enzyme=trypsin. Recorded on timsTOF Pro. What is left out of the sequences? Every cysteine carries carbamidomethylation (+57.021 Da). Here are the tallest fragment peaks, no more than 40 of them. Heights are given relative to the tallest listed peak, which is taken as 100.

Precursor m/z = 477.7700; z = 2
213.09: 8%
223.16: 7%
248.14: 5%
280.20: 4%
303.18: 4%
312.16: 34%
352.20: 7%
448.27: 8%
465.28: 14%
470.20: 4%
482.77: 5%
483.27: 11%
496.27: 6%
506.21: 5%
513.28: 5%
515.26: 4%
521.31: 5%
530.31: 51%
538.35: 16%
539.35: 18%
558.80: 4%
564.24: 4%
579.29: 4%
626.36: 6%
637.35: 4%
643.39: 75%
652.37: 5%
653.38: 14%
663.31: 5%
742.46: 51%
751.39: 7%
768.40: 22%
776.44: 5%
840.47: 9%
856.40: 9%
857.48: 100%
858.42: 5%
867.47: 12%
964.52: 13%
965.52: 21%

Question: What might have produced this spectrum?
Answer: PDVIQVQR, 99%

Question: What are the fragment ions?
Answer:
ion	m/z
b2	213.09
y2	303.18
b3	312.16
y4-NH3	513.28
y4	530.31
y5-NH3	626.36
y5	643.39
b6	652.37
y6	742.46
y7	857.48

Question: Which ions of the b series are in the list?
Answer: b2, b3 and b6.

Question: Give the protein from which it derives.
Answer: Basement membrane-specific heparan sulfate proteoglycan core protein (EDS130_LOCUS23668, A0A814U454, Adineta ricciae), residues 159 to 166 (other genes whose proteins hold it: 8).